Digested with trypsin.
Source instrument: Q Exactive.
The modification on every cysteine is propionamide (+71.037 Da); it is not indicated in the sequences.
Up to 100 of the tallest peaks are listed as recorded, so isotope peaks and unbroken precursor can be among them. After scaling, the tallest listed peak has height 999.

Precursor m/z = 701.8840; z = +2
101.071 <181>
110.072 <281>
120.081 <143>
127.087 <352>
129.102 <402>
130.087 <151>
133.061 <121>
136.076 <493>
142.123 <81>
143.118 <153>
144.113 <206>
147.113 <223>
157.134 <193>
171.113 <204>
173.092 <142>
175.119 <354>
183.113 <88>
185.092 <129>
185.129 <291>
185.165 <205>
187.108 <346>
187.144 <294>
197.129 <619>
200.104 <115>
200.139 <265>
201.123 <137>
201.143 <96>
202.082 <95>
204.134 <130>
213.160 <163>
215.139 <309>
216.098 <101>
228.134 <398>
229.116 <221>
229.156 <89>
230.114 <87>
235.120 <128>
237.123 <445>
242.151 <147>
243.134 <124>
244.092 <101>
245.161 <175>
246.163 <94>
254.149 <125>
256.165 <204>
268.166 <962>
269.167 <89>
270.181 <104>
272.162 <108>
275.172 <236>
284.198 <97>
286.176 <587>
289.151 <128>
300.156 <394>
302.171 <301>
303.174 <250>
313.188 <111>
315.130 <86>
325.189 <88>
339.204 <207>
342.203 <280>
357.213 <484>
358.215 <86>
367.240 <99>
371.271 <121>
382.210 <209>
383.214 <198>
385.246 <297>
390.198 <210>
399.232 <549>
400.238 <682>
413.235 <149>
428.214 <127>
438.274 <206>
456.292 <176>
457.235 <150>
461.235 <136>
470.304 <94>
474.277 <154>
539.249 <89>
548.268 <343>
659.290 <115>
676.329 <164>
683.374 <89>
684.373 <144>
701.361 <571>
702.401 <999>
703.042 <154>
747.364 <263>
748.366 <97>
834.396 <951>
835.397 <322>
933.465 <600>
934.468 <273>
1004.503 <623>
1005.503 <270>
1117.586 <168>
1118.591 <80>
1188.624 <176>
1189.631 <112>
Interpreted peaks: y1 = 147.113, y2 = 204.134, y3 = 275.172, y4 = 390.198, y5 = 461.235, y6 = 548.268, y7 = 676.329, y8 = 747.364, y9 = 834.396, y10 = 933.465, y11 = 1004.503, y12 = 1117.586, y13 = 1188.624, b2 = 215.139, b3 = 286.176, y1-H2O = 129.102, y1-NH3 = 130.087, y2-NH3 = 187.108, b2-H2O = 197.129, b3-H2O = 268.166, a2 = 187.144, internal DAG = 244.092, internal ALA = 256.165, internal LAV = 284.198, internal ADAG = 315.130, internal TALA = 357.213, Imm-Q = 101.071, b3-H2O 13C = 269.167, internal TALA 13C = 358.215, y8 13C = 748.366, y9 13C = 835.397, y10 13C = 934.468, y11 13C = 1005.503, y12 13C = 1118.591, y13 13C = 1189.631
Best match: ITALAVSAQSADAGK
Reliability: firm
Monoisotopic mass: 1401.7464 Da | Intensity explained: 43% | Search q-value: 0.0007 | Neutral mass: 1401.753 Da | Order not fixed by the main ion series: I1-T2